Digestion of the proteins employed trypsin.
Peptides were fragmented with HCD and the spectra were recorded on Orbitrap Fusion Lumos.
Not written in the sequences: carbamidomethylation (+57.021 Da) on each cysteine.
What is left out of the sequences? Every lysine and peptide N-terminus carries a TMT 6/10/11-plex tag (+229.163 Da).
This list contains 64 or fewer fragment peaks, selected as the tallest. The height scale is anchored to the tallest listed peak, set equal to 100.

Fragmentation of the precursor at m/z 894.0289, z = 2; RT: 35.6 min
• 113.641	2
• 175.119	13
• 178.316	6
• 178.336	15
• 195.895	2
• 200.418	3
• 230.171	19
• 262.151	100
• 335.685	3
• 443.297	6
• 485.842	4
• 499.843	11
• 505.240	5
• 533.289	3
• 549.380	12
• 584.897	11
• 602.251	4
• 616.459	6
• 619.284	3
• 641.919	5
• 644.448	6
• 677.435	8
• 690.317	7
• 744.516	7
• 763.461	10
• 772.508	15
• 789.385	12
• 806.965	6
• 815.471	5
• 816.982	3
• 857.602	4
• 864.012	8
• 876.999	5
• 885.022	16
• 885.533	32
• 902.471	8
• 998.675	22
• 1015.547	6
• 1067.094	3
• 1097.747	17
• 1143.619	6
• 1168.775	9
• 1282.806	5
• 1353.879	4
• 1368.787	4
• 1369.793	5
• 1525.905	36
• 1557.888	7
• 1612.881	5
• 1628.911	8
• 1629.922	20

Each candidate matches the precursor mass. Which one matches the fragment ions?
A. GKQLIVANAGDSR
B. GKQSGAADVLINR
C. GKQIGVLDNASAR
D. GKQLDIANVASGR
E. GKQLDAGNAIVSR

GKQLIVANAGDSR, candidate A. Tally of matched b and y ions: 23 for A, 6 for B, 7 for C, 7 for D and 10 for E.

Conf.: high, 99%
Peak labels: 175.119 is y1; 230.171 is whole tag; 262.151 is y2; 505.240 is y5; 549.380 is b6++; 584.897 is b7++; 602.251 is y6-NH3; 616.459 is a2; 619.284 is y6; 641.919 is b8++; 644.448 is b2; 677.435 is b9++; 690.317 is y7; 744.516 is a3; 763.461 is b11++; 772.508 is b3; 789.385 is y8; 806.965 is b12++; 885.022 is precursor-H2O++; 885.533 is precursor-NH3++; 902.471 is y9; 998.675 is b5; 1015.547 is y10; 1097.747 is b6; 1143.619 is y11; 1168.775 is b7; 1282.806 is b8; 1353.879 is b9; 1525.905 is b11